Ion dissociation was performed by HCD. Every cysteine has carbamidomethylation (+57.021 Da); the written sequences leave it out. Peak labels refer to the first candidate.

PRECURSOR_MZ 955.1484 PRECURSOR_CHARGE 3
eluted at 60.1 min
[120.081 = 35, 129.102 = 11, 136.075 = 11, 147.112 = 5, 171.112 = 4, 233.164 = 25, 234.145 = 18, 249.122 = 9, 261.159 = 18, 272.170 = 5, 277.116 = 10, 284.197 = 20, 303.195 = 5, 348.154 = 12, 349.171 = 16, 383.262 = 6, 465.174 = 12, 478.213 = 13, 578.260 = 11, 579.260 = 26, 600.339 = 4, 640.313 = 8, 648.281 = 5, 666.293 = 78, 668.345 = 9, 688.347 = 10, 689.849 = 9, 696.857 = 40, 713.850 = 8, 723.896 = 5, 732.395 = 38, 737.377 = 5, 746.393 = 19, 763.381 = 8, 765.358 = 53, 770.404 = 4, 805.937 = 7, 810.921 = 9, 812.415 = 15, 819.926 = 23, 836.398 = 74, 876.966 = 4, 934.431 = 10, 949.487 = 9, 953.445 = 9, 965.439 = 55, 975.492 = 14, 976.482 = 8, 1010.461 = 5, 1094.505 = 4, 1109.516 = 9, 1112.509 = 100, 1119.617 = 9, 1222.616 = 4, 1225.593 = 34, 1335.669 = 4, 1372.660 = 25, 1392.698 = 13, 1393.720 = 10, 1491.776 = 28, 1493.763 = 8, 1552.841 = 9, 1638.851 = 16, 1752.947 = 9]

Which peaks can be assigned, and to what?
imm(F) = 120.08, y1-H2O = 129.10, y1 = 147.11, b2 = 171.11, internal FI-CO = 233.16, y2 = 234.15, internal FE-CO = 249.12, internal FI = 261.16, internal FE = 277.12, b3 = 284.20, internal FEA = 348.15, y3 = 349.17, b4 = 383.26, y4 = 478.21, y5 = 579.26, y6-H2O = 648.28, y6 = 666.29, b13^2+ = 668.35, b14-NH3^2+ = 688.35, b14^2+ = 696.86, b15^2+ = 746.39, y7 = 765.36, b16-H2O^2+ = 810.92, b16^2+ = 819.93, y8 = 836.40, y9 = 965.44, y10-H2O = 1094.51, y10 = 1112.51, b11 = 1119.62, y11 = 1225.59, y12 = 1372.66, b14 = 1392.70, b15 = 1491.78, b16 = 1638.85

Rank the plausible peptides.
LGIVNDSLHGLTDGVFIFEAVSTEDSK
Certainty: 0.99

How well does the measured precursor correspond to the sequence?
The mass error is -1.9 ppm, as the calculated m/z is 955.1502.

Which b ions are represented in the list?
b2, b3, b4, b11, b13, b14, b15 and b16.